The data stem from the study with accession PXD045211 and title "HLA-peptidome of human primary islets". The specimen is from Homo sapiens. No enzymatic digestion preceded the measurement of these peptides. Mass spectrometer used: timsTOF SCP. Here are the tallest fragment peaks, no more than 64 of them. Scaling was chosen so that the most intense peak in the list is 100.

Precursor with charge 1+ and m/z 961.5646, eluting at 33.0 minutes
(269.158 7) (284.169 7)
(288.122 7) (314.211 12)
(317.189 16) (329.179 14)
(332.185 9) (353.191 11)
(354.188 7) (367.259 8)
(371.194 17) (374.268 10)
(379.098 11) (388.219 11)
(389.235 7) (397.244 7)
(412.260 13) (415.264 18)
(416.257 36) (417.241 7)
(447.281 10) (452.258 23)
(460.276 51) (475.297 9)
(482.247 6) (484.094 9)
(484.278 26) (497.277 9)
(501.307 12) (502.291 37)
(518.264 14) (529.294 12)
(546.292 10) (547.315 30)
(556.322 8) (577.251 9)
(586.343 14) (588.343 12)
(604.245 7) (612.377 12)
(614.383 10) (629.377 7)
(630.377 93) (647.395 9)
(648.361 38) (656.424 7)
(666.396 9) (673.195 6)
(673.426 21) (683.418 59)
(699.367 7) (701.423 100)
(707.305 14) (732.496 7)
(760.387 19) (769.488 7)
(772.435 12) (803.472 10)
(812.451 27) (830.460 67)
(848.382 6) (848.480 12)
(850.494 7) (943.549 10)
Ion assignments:
332.185  y_3
460.276  y_4
547.315  y_5
648.361  y_6
848.480  y_8
314.211  b_3
415.264  b_4
502.291  b_5
630.377  b_6
701.423  b_7
830.460  b_8
529.294  y_5-H2O
397.244  b_4-H2O
484.278  b_5-H2O
612.377  b_6-H2O
683.418  b_7-H2O
812.451  b_8-H2O
673.426  a_7
943.549  precursor-H2O
317.189  int. TSK
329.179  int. KAE
388.219  int. TSKA
First choice: ISITSKAEL
Confidence: 99%
Modifications: none
Elemental formula: C42H76N10O15
Mass error: +8.5 ppm
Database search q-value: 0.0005